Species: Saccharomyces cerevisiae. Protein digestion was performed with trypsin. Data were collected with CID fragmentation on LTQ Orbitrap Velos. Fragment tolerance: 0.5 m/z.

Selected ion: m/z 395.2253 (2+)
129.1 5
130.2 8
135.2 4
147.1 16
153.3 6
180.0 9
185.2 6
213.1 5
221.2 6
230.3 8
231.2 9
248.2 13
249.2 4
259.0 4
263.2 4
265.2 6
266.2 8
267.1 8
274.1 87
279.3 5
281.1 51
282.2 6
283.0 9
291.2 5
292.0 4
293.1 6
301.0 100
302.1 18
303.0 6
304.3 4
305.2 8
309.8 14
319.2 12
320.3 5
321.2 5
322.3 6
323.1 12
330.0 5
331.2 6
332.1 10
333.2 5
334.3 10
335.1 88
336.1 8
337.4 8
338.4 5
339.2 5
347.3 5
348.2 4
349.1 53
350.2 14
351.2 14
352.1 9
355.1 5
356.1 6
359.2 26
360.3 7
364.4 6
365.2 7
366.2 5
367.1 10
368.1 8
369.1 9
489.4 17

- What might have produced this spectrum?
  NSVQITK
Confidence: good

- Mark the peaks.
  [(147.1, "y1"), (185.2, "b2-NH3"), (248.2, "y2"), (283.0, "b3-H2O"), (301.0, "b3"), (489.4, "y4")]

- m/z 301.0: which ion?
  Peak at m/z 301.0, assigned b3: the first 3 residues (NSV), charge 1+.

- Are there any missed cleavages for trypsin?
  No, none.